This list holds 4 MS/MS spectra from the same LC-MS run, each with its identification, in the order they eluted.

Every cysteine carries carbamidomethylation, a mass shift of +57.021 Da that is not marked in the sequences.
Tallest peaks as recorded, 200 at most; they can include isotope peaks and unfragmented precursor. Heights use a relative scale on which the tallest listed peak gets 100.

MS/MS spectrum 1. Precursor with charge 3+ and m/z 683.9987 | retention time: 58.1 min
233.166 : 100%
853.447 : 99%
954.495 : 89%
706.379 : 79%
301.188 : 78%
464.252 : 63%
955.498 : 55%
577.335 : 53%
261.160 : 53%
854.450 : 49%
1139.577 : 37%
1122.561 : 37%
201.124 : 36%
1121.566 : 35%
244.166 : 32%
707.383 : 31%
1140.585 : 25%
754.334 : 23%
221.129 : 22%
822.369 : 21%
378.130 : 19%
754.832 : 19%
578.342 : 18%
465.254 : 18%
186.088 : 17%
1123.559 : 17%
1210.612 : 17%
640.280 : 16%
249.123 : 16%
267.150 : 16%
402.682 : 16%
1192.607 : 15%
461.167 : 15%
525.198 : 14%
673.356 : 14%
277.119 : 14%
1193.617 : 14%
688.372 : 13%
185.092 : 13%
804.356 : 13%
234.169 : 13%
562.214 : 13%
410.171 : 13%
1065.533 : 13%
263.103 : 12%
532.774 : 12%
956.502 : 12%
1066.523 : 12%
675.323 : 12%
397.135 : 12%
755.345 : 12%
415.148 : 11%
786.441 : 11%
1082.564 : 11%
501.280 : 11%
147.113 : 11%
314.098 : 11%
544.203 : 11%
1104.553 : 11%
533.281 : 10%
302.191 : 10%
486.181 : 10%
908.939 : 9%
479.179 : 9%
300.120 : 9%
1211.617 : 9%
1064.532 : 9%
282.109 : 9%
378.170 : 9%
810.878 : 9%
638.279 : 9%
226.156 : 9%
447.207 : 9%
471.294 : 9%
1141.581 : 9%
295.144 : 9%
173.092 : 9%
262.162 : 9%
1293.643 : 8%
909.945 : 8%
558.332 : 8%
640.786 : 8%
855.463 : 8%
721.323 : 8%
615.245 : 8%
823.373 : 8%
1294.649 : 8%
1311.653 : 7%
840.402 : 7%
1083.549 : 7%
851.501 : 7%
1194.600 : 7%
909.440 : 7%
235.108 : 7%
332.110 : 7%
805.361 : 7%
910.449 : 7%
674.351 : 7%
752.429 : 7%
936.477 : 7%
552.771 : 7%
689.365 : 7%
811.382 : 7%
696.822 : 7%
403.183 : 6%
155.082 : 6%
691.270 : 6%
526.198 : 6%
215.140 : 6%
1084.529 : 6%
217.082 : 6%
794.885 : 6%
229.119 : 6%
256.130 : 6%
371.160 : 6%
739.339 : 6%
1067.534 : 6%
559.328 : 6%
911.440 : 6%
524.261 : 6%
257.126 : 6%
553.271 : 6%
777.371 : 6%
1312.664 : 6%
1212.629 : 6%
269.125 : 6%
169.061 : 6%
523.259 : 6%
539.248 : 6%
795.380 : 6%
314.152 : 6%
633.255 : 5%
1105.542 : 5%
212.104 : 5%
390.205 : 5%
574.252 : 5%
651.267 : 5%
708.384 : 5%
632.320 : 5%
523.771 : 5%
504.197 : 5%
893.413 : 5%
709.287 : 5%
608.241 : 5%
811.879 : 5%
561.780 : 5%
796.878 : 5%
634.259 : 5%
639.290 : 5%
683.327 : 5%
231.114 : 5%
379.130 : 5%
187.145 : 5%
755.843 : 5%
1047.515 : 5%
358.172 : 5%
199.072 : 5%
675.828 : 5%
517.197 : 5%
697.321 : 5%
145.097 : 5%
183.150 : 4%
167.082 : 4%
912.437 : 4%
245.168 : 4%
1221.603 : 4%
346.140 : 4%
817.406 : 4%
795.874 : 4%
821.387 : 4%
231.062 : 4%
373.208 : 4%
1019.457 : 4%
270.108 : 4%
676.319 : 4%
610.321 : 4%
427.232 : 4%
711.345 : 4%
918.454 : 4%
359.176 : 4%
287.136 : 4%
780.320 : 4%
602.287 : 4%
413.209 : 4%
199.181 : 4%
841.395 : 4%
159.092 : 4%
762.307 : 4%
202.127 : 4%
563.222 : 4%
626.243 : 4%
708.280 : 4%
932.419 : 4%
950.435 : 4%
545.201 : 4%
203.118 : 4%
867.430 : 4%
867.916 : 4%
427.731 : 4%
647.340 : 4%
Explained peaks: 147.113 (y1); 244.166 (y2); 301.188 (y3); 464.252 (y4); 577.335 (y5); 706.379 (y6); 853.447 (y7); 427.232 (y7++); 954.495 (y8); 1082.564 (y9); 1139.577 (y10); 1210.612 (y11); 1311.653 (y12); 261.160 (b2); 523.259 (b4); 638.279 (b5); 226.156 (y2-H2O); 688.372 (y6-H2O); 936.477 (y8-H2O); 1065.533 (y9-NH3); 532.774 (y9-H2O++); 1121.566 (y10-H2O); 561.780 (y10-NH3++); 1192.607 (y11-H2O); 1293.643 (y12-H2O); 721.323 (b6-H2O); 822.369 (b7-H2O); 893.413 (b8-H2O); 950.435 (b9-H2O); 233.166 (a2); 145.097 (int. TA-CO); 155.082 (int. GP); 173.092 (int. TA); 186.088 (int. GQ); 199.072 (int. DT-H2O); 217.082 (int. DT); 221.129 (int. TF-CO); 231.062 (int. DD); 231.114 (int. TF-H2O); 235.108 (int. FD-CO); 249.123 (int. TF); 257.126 (int. AGQ); 263.103 (int. FD); 267.150 (int. FF-CO); 269.125 (int. GQT-H2O); 277.119 (int. FE); 287.136 (int. GQT); 295.144 (int. FF); 314.098 (int. DDT-H2O); 332.110 (int. DDT); 358.172 (int. TAGQ); 378.130 (int. FDD); 390.205 (int. FEL); 410.171 (int. FFD); 479.179 (int. FDDT); 525.198 (int. FFDD); 553.271 (int. FELY); 234.169 (a2 iso1); 245.168 (y2 iso1); 262.162 (b2 iso1); 302.191 (y3 iso1); 379.130 (int. FDD iso1); 427.731 (y7++ iso1); 465.254 (y4 iso1); 526.198 (int. FFDD iso1); 578.342 (y5 iso1); 707.383 (y6 iso1); 708.384 (y6 iso2); 823.373 (b7-H2O iso1); 854.450 (y7 iso1); 955.498 (y8 iso1); 956.502 (y8 iso2); 1122.561 (y10-H2O iso1); 1123.559 (y10-H2O iso2); 1140.585 (y10 iso1); 1141.581 (y10 iso2); 1193.617 (y11-H2O iso1); 1211.617 (y11 iso1); 1212.629 (y11 iso2); 1294.649 (y12-H2O iso1); 1312.664 (y12 iso1)
Hits:
1. IFFDDTTAGQTFELYGPK - confident, 99%
Modified residues: none; Chemical formula: C96H136N20O30; Matched intensity: 65%; Species: Gibberella zeae; Order not fixed by the main ion series: I1-F2, F3-D4
Probably mixed in: DISDARPDITHQCLLTLLDSPINK, 4+, precursor 684.61. Ions: 229.119 (b2); 471.294 (y4); 673.356 (y6); 786.441 (y7); 1084.529 (b10)

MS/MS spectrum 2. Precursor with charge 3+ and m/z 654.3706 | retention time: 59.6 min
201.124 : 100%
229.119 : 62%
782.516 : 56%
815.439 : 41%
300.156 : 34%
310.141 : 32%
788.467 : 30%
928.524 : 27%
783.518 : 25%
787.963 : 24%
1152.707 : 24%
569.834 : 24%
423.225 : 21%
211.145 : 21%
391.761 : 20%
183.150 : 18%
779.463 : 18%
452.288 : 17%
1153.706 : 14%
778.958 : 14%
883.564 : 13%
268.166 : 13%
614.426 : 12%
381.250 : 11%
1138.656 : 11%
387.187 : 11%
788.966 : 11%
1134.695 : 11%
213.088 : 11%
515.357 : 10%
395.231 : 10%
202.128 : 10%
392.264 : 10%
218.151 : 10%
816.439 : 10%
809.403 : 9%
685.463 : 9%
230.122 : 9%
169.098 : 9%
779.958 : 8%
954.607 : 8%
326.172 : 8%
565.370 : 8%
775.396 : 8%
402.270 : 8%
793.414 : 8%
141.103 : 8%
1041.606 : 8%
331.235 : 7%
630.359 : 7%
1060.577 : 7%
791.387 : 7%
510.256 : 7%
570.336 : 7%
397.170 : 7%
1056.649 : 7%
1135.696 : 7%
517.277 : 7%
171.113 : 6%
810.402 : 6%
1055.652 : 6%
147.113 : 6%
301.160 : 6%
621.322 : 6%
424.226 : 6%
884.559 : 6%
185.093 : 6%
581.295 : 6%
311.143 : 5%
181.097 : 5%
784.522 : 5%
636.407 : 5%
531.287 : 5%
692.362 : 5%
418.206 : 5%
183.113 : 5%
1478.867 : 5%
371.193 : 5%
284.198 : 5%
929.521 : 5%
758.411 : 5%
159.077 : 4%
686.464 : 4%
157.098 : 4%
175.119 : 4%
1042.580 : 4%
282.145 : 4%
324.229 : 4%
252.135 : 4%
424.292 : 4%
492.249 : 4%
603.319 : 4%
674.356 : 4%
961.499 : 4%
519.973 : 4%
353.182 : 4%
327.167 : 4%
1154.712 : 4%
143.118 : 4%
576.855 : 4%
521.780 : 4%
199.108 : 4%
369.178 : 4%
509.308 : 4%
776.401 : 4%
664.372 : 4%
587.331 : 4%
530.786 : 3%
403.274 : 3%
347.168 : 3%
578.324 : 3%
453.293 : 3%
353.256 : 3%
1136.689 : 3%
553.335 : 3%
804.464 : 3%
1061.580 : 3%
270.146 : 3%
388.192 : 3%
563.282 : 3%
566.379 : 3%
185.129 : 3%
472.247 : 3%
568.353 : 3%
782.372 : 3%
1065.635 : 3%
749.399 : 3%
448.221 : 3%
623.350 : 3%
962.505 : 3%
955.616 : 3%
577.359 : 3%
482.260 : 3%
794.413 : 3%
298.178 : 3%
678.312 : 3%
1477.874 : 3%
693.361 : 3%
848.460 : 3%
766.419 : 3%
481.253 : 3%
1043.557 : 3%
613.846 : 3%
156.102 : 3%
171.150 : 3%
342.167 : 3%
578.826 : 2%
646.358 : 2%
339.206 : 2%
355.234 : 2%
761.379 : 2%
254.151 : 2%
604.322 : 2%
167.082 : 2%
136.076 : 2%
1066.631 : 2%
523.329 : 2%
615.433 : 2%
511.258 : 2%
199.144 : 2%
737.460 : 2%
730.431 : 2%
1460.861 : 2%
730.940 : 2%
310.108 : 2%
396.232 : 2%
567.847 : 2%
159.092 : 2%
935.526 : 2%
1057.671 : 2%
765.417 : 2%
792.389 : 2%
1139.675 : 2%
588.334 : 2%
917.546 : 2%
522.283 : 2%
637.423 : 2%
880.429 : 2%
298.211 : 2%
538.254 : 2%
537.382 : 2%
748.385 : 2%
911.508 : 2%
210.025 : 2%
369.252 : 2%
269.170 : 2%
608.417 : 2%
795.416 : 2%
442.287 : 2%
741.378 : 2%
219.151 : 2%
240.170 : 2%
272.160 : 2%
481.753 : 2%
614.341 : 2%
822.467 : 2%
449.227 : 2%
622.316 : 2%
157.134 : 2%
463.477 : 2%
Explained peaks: 147.113 (y1); 218.151 (y2); 331.235 (y3); 402.270 (y4); 515.357 (y5); 614.426 (y6); 685.463 (y7); 782.516 (y8); 391.761 (y8++); 883.564 (y9); 442.287 (y9++); 954.607 (y10); 1055.652 (y11); 1152.707 (y12); 576.855 (y12++); 1477.874 (y15); 787.963 (y16++); 229.119 (b2); 300.156 (b3); 387.187 (b4); 581.295 (b6); 809.403 (b8); 1134.695 (y12-H2O); 567.847 (y12-H2O++); 730.431 (y15-H2O++); 778.958 (y16-H2O++); 822.467 (y17-H2O++); 282.145 (b3-H2O); 369.178 (b4-H2O); 563.282 (b6-H2O); 678.312 (b7-H2O); 201.124 (a2); 272.160 (a3); 141.103 (int. PA-CO); 157.098 (int. SP-CO); 157.134 (int. LA-CO); 159.077 (int. AS); 167.082 (int. SP-H2O); 169.098 (int. PA); 181.097 (int. PT-H2O); 183.150 (int. LP-CO); 185.093 (int. SP); 185.129 (int. LA); 199.108 (int. PT); 211.145 (int. LP); 213.088 (int. PD); 252.135 (int. PTA-H2O); 270.146 (int. PTA); 284.198 (int. AVL); 298.211 (int. LAL); 310.141 (int. PPD); 326.172 (int. PDL); 353.182 (int. ASPP); 355.234 (int. AVLA); 369.252 (int. LALA); 371.193 (int. PTAT); 397.170 (int. SPPD); 423.225 (int. PPDL); 452.288 (int. PAVLA); 565.370 (int. PAVLAL); 621.322 (int. PPDLPT); 202.128 (a2 iso1); 230.122 (b2 iso1); 301.160 (b3 iso1); 311.143 (int. PPD iso1); 388.192 (b4 iso1); 392.264 (y8++ iso1); 403.274 (y4 iso1); 424.226 (int. PPDL iso1); 453.293 (int. PAVLA iso1); 568.353 (y12-H2O++ iso1); 577.359 (y12++ iso1); 615.433 (y6 iso1); 686.464 (y7 iso1); 779.463 (y16-H2O++ iso1); 779.958 (y16-H2O++ iso2); 783.518 (y8 iso1); 784.522 (y8 iso2); 788.467 (y16++ iso1); 788.966 (y16++ iso2); 810.402 (b8 iso1); 884.559 (y9 iso1); 955.616 (y10 iso1); 1056.649 (y11 iso1); 1135.696 (y12-H2O iso1); 1153.706 (y12 iso1); 1154.712 (y12 iso2); 1478.867 (y15 iso1)
Hits:
1. DLASPPDLPTATPAVLALAK - confident, 99%
Modified residues: none; Chemical formula: C89H149N21O28; Matched intensity: 66%; Species: Gibberella zeae; Order not fixed by the main ion series: D1-L2, D7-L8
Probably mixed in: GIPLIGQLVAGDR, 2+, precursor 654.88. Ions: 171.113 (b2); 175.119 (y1); 268.166 (b3); 347.168 (y3); 381.250 (b4); 418.206 (y4); 517.277 (y5); 630.359 (y6); 815.439 (y8); 928.524 (y9); 1041.606 (y10); 1138.656 (y11)

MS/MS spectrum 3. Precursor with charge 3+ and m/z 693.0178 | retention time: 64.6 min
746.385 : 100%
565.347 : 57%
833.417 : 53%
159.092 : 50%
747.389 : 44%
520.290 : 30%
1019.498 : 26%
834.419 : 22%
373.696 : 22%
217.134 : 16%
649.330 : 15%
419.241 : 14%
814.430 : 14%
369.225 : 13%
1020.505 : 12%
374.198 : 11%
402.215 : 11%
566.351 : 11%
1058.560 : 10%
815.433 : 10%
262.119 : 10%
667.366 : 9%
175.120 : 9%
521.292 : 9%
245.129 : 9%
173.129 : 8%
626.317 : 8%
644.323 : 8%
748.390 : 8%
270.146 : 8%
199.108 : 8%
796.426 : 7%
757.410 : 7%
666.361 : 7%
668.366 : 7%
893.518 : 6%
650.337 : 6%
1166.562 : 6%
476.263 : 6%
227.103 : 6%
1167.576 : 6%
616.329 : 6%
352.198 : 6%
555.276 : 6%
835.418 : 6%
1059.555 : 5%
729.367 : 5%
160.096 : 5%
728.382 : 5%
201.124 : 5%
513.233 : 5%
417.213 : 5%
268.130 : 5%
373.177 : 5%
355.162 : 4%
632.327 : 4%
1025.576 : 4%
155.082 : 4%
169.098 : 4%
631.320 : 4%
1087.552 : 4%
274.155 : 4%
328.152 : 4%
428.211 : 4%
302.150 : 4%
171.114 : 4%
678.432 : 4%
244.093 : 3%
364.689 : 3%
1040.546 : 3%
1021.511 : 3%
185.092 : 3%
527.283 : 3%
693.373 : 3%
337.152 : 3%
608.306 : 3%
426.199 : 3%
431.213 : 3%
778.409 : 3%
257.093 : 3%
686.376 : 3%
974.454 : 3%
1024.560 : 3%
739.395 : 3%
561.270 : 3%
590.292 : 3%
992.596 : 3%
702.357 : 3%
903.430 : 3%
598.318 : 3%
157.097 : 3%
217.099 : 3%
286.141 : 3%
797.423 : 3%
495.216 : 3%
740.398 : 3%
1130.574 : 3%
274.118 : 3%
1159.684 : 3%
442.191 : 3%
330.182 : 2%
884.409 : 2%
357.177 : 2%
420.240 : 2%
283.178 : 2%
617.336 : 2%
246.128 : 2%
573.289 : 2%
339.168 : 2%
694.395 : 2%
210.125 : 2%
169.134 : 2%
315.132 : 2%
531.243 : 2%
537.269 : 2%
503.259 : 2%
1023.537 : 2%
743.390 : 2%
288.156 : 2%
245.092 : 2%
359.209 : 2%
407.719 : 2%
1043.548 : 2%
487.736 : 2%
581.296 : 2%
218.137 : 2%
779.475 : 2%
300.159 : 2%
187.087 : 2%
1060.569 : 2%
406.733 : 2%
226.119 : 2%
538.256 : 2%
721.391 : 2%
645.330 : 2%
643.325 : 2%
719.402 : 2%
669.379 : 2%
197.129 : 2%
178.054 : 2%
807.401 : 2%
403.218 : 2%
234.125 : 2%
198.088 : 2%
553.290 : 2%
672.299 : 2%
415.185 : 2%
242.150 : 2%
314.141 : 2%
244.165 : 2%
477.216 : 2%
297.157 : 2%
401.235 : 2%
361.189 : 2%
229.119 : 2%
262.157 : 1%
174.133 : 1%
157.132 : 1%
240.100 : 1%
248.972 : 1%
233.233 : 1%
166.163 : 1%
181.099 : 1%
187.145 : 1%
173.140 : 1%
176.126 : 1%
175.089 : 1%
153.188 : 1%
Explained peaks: 175.120 (y1); 419.241 (y3); 210.125 (y3++); 520.290 (y4); 649.330 (y5); 746.385 (y6); 373.696 (y6++); 833.417 (y7); 417.213 (y7++); 1019.498 (y8); 1166.562 (y9); 169.098 (b2); 270.146 (b3); 357.177 (b4); 531.243 (b6); 644.323 (b7); 757.410 (b8); 814.430 (b9); 1058.560 (b11); 402.215 (y3-NH3); 503.259 (y4-NH3); 631.320 (y5-H2O); 728.382 (y6-H2O); 729.367 (y6-NH3); 364.689 (y6-H2O++); 339.168 (b4-H2O); 426.199 (b5-H2O); 513.233 (b6-H2O); 626.317 (b7-H2O); 739.395 (b8-H2O); 796.426 (b9-H2O); 1040.546 (b11-H2O); 242.150 (a3); 616.329 (a7); 155.082 (int. GP); 157.097 (int. SP-CO); 171.114 (int. LG); 173.129 (int. SI-CO); 181.099 (int. PT-H2O); 185.092 (int. SP); 199.108 (int. PT); 201.124 (int. SI); 217.134 (int. PF-CO); 227.103 (int. PE); 245.129 (int. PF); 268.130 (int. PTS-H2O); 274.118 (int. WS); 286.141 (int. PTS); 288.156 (int. SSI); 302.150 (int. GPF); 328.152 (int. PET); 415.185 (int. SPET); 431.213 (int. PFW); 573.289 (int. PTSSSI); 159.092 (Imm-W); 160.096 (Imm-W iso1); 174.133 (int. SI-CO iso1); 218.137 (int. PF-CO iso1); 374.198 (y6++ iso1); 403.218 (y3-NH3 iso1); 521.292 (y4 iso1); 617.336 (a7 iso1); 645.330 (b7 iso1); 650.337 (y5 iso1); 740.398 (b8-H2O iso1); 747.389 (y6 iso1); 748.390 (y6 iso2); 797.423 (b9-H2O iso1); 815.433 (b9 iso1); 834.419 (y7 iso1); 835.418 (y7 iso2); 1020.505 (y8 iso1); 1021.511 (y8 iso2); 1059.555 (b11 iso1); 1167.576 (y9 iso1)
Hits:
1. APTSSSILGPFWSPETPFR - confident, 99%
Modified residues: none; Chemical formula: C97H141N23O28; Matched intensity: 68%; Species: Gibberella zeae; Order not fixed by the main ion series: A1-P2, P17-F18
Probably mixed in: FNIDAVNEAIVNTIPVPPR, 3+, precursor 693.71. Ions: 262.119 (b2); 369.225 (y3); 561.270 (b5); 565.347 (y5); 678.432 (y6); 779.475 (y7); 893.518 (y8); 974.454 (b9); 992.596 (y9)

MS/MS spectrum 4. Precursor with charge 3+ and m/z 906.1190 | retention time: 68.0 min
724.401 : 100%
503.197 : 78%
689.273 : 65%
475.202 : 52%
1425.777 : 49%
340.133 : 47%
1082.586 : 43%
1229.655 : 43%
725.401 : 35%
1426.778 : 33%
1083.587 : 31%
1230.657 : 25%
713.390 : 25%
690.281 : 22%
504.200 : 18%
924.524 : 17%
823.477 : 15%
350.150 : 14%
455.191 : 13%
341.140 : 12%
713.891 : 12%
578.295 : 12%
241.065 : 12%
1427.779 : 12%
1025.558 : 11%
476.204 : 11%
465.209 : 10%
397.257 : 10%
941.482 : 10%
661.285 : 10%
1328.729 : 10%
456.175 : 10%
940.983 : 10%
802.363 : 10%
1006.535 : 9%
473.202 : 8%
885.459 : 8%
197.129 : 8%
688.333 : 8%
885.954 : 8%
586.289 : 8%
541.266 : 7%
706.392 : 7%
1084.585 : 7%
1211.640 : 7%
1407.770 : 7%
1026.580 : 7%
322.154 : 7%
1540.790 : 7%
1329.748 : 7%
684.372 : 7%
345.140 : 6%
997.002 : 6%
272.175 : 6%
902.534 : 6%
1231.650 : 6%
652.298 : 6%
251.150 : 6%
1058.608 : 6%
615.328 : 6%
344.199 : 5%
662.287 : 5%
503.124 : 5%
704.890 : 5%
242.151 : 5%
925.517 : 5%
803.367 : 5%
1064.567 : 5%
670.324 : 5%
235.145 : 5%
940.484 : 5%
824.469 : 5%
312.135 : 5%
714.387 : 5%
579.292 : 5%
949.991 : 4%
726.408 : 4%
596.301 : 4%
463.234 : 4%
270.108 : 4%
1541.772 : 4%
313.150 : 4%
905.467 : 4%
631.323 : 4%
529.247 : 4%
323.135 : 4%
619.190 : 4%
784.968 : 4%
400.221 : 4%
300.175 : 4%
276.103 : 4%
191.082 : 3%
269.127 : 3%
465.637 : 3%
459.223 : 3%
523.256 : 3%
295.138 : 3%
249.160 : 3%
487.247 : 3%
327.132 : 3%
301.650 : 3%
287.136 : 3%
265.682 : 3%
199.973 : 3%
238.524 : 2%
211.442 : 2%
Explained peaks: 397.257 (y3); 724.401 (y6); 823.477 (y7); 924.524 (y8); 1025.558 (y9); 1082.586 (y10); 1229.655 (y11); 615.328 (y11++); 1328.729 (y12); 1425.777 (y13); 713.390 (y13++); 1540.790 (y14); 885.459 (y17++); 706.392 (y6-H2O); 1064.567 (y10-H2O); 1211.640 (y11-H2O); 1407.770 (y13-H2O); 704.890 (y13-NH3++); 940.484 (y18-H2O++); 940.983 (y18-NH3++); 269.127 (int. QGT-H2O); 287.136 (int. QGT); 344.199 (int. PVF); 345.140 (int. GTAD); 400.221 (int. LQGT); 459.223 (int. DPVF); 463.234 (int. YWL); 465.209 (int. PTEH); 578.295 (int. PTEHI); 713.891 (y13++ iso1); 714.387 (y13++ iso2); 725.401 (y6 iso1); 726.408 (y6 iso2); 885.954 (y17++ iso1); 941.482 (y18-NH3++ iso1); 1083.587 (y10 iso1); 1084.585 (y10 iso2); 1230.657 (y11 iso1); 1426.778 (y13 iso1); 1427.779 (y13 iso2)
Hits:
1. CPVYWLQGTADPVFGTTVPTEHIK - probable, 90%
Modified residues: only the fixed ones; Chemical formula: C125H186N30O36S; Matched intensity: 50%; Species: Gibberella zeae; Order not fixed by the main ion series: C1-Q7, G8-A10, P19-E21, H22-K24

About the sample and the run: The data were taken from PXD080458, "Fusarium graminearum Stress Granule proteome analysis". Organism of origin: Fusarium graminearum. Experimental condition: extract: stress granule-enriched fraction. Digest: trypsin. Acquired on Q Exactive.